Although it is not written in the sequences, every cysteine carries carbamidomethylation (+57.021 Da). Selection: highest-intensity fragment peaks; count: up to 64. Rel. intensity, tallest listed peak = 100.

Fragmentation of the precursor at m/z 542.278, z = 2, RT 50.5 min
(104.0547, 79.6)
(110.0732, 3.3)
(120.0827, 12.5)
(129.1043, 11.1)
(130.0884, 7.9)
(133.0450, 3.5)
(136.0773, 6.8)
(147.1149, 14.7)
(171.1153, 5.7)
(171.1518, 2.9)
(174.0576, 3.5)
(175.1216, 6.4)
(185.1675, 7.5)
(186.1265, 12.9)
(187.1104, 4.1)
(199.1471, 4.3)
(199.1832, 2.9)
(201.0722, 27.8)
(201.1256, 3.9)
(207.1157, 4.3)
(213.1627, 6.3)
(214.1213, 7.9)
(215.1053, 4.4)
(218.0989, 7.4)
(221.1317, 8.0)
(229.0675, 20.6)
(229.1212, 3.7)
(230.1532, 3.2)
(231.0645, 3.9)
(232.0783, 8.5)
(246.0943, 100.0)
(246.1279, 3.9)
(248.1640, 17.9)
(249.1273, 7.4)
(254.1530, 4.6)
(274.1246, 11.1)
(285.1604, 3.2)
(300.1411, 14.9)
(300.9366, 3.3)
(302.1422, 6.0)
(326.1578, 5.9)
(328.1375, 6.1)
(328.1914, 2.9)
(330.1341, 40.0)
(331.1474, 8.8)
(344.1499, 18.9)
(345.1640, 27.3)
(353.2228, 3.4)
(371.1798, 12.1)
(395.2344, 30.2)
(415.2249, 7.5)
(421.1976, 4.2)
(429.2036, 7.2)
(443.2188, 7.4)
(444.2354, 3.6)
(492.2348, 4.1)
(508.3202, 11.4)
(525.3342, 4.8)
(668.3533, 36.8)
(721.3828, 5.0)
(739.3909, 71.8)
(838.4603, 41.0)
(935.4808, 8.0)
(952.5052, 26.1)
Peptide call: MNVACIFTK - 0.99
Mods: only the fixed ones
Theoretical neutral mass: 1082.5253 Da
Bonds covered: 8 of 8
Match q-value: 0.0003
Ion assignments: 246.0943: b2, 104.0547: imm. M, 739.3909: y6, 838.4603: y7, 668.3533: y5, 395.2344: y3, 345.1640: b3, 952.5052: y8, 229.0675: b2-NH3, 248.1640: y2, 147.1149: y1, 186.1265: int(NV-CO), 120.0827: imm. F, 508.3202: y4, 274.1246: int(CI), 129.1043: y1-H2O, 331.1474: int(VAC), 232.0783: int(AC), 221.1317: int(FT-CO), 935.4808: y8-NH3, 214.1213: int(NV), 130.0884: y1-NH3, 218.0989: a2, 249.1273: int(FT), 328.1375: b3-NH3, 171.1153: int(VA), 721.3828: y6-H2O, 421.1976: int(CIF), 492.2348: int(ACIF), 444.2354: int(VACI), 133.0450: imm. C(cam), 230.1532: y2-H2O, 285.1604: int(NVA)

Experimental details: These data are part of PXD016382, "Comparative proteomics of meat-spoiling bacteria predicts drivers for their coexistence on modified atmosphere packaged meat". Experimental condition: material: bacterial cells; medium: meat simulation medium; time: exponential growth phase. Proteolysis: trypsin. These are HCD spectra acquired on Q Exactive HF-X.